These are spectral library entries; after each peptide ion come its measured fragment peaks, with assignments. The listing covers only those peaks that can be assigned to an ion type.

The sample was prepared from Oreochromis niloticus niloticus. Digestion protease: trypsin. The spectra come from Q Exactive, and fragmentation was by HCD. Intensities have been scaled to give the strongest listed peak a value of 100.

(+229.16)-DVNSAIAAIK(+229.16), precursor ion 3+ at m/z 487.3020
115.087,10(AA-28 internal)  143.082,7(AA internal)  157.134,16(AI-28 internal)  185.129,11(AI internal)  230.171,30(intact tag)
245.184,4(y2(2+))  256.166,4(AIA internal)  345.198,11(b1)  376.276,100(y1)  416.271,4(a2)
444.267,15(b2)  489.361,68(y2)  558.310,24(b3)  560.398,51(y3)  617.348,10(a4)
627.332,36(b4-18)  631.436,47(y4)  645.342,59(b4)  688.385,19(a5)  698.369,14(b5-18)
716.380,94(b5)  744.520,6(y5)  829.464,14(b6)  900.503,5(b7)  971.540,3(b8)
Match probability: 99%

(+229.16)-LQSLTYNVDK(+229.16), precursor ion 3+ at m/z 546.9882
101.072,6(Imm-Q)  136.076,100(Imm-Y)  230.171,58(intact tag)  278.114,6(YN internal)  315.260,4(a1)
343.255,13(b1)  376.277,74(y1)  471.314,16(b2)  491.304,47(y2)  530.352,5(a3)
540.336,8(b3-18)  558.347,33(b3)  573.345,5(y3-17)  590.373,16(y3)  643.438,5(a4)
653.420,4(b4-18)  671.431,21(b4)  687.389,7(y4-17)  704.416,11(y4)  744.486,4(a5)
754.468,22(b5-18)  772.479,21(b5)  850.454,4(y5-17)  1049.585,5(b7)
Match probability: 99%